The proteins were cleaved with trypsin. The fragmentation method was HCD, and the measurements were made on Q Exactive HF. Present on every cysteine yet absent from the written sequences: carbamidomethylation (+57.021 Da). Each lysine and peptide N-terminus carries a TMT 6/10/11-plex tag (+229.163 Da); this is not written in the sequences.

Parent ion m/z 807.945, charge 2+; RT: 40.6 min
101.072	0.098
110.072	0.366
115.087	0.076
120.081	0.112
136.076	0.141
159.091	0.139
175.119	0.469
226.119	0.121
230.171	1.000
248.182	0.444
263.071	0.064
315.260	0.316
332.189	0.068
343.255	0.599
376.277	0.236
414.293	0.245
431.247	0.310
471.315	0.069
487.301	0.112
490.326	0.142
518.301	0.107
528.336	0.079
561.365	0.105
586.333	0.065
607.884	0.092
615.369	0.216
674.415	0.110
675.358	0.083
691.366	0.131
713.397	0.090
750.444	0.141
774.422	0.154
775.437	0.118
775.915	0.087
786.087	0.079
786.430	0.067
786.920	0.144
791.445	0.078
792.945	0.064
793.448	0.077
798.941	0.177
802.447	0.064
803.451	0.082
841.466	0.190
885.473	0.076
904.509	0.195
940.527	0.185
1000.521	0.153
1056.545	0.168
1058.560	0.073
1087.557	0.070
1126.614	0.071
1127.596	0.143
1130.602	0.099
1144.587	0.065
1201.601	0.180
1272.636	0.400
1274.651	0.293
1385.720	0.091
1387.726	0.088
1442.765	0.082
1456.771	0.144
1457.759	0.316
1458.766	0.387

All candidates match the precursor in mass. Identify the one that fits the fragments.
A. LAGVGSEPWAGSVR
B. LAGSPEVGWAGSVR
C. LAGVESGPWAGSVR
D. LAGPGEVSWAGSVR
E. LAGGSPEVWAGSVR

E, that is, LAGGSPEVWAGSVR. Tally of matched b and y ions: 10 for A, 10 for B, 10 for C, 10 for D and 16 for E.

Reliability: high
Assignments: 230.171 (intact tag) | 343.255 (b1) | 175.119 (y1) | 1272.636 (y13) | 315.260 (a1) | 414.293 (b2) | 615.369 (b5) | 841.466 (b7) | 940.527 (b8) | 1201.601 (y12) | 798.941 (p-H2O++) | 774.422 (y7) | 1000.521 (y9) | 159.091 (imm. W) | 675.358 (y6) | 528.336 (b4) | 1126.614 (b9) | 1087.557 (y10) | 471.315 (b3) | 1144.587 (y11)